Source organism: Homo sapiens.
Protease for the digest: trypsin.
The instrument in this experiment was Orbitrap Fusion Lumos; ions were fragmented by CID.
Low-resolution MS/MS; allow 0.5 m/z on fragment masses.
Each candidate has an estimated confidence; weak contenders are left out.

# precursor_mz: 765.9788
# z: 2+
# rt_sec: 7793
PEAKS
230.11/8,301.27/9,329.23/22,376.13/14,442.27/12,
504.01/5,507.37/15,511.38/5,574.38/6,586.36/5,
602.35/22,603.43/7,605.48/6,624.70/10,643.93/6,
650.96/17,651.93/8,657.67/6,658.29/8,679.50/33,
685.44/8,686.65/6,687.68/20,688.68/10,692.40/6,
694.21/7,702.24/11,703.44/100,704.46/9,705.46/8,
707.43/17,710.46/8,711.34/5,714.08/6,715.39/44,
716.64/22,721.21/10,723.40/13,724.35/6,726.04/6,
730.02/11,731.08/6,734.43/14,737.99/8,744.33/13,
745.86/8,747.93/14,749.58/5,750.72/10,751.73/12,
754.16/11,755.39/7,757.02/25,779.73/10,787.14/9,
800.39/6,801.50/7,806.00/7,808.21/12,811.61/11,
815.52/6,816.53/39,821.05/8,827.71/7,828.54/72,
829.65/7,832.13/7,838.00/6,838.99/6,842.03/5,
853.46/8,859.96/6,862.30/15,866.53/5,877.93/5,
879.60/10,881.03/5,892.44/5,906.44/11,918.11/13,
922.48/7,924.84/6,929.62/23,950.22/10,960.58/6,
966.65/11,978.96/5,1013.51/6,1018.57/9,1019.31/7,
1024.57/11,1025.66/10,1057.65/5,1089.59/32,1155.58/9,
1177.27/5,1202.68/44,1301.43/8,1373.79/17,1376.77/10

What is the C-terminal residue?
Lysine, written K.

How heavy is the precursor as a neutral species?
1529.943 Da, obtained as 2 × (m/z − 1.00728).

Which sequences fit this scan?
[TMT6plex]-VLC[Carbamidomethyl]ILPVMK[TMT6plex]
P(correct): 99%
Alternative assignments: none

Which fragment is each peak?
301.27,a1
329.23,b1
376.13,y1
442.27,b2
507.37,y2
574.38,a3
602.35,b3
603.43,b3 iso1
685.44,y4-H2O
703.44,y4
704.46,y4 iso1
715.39,b4
757.02,p-H2O²⁺
816.53,y5
828.54,b5
829.65,b5 iso1
929.62,y6
1024.57,b7
1089.59,y7
1155.58,b8
1202.68,y8

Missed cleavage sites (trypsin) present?
It has none.

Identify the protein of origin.
52 kDa repressor of the inhibitor of the protein kinase (THAP12, O43422), residues 683 to 691.

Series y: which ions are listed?
y1, y2, y4, y5, y6, y7 and y8.